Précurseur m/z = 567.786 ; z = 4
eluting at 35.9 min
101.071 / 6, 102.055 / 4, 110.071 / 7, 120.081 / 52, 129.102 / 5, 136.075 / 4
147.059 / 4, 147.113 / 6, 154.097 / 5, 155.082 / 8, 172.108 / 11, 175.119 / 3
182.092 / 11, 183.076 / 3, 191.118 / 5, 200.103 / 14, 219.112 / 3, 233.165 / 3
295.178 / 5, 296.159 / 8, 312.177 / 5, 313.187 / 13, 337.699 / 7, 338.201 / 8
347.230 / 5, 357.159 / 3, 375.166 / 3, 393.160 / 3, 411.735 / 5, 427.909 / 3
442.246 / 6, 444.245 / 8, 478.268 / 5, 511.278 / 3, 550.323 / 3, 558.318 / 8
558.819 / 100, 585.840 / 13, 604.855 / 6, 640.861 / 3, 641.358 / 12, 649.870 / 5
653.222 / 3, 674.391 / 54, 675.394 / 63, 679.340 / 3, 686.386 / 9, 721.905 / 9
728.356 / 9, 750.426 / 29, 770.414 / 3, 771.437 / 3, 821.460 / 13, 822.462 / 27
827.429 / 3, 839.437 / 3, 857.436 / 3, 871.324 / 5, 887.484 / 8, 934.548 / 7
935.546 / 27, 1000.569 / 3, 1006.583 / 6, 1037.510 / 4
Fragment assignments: y1 at 175.119, y2 at 312.177, y6 at 750.426, y7 at 887.484, y7²⁺ at 444.245, y8 at 1000.569, y9²⁺ at 550.323, y10²⁺ at 585.840, y11²⁺ at 649.870, b2 at 219.112, b3 at 393.160, b7 at 871.324, y11-H2O²⁺ at 640.861, y11-NH3²⁺ at 641.358, a2 at 191.118, Q immonium at 101.071, E immonium at 102.055, H immonium at 110.071, F immonium at 120.081
Proposed peptide: AFC(pam)SFEDVQAVIHPVLEHR, probability 90%
PTMs: propionamide on C3; Elemental formula: C102H154N28O29S; Monoisotopic mass: 2267.1157 Da; Bonds covered: 11 of 18; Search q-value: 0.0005; Species: Akkermansia muciniphila

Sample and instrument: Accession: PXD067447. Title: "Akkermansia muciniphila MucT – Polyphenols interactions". The material is from Akkermansia muciniphila ATCC BAA-835. The digest was prepared with trypsin. Mass spectrometer: Orbitrap Exploris 480. Fragmentation method: HCD.